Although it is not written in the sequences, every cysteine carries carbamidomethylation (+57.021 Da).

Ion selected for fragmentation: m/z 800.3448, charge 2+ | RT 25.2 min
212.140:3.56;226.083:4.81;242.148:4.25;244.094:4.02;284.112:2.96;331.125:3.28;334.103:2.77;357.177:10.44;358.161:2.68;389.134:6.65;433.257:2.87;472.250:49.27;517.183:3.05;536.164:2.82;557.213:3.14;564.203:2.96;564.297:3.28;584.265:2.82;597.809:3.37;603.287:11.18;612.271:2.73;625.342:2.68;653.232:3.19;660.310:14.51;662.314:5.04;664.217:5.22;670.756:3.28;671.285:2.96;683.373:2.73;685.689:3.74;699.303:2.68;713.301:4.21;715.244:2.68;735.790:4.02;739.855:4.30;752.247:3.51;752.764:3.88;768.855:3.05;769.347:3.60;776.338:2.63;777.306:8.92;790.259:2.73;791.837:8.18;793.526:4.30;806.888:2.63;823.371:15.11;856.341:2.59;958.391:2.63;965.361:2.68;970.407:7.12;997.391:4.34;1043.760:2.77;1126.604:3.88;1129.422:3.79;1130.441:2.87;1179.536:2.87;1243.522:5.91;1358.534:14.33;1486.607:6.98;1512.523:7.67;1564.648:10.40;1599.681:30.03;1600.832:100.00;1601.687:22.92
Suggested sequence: IQDSGEM[Oxidation]YGMPEAR (0.99)
Modifications: oxidation on M7; Formula: C65H102N18O25S2; Mass error: +2.8 ppm; Explained intensity: 41%; Bonds covered: 8 of 13; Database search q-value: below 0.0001; Source protein: Zn-dependent hydrolase, glyoxalase II family (CCNA_01241, A0A0H3C7G9); Protein's organism: Caulobacter vibrioides
Fragment matches:
472.25	y4
603.29	y5
660.31	y6
823.37	y7
970.41	y8
1243.52	y11
1358.53	y12
1486.61	y13
242.15	b2
357.18	b3
777.31	b7
997.39	b9
670.76	y12-H2O++
612.27	b6-H2O
791.84	prec-NH3++
1599.68	prec
331.13	int(QDS)

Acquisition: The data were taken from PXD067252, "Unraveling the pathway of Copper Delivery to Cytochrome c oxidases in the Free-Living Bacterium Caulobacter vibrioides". The sample was sourced from Caulobacter vibrioides NA1000. Sample conditions: strain: NA1000; material: whole cells. The protein sample was treated with trypsin for digestion. Instrument for these spectra: timsTOF Pro.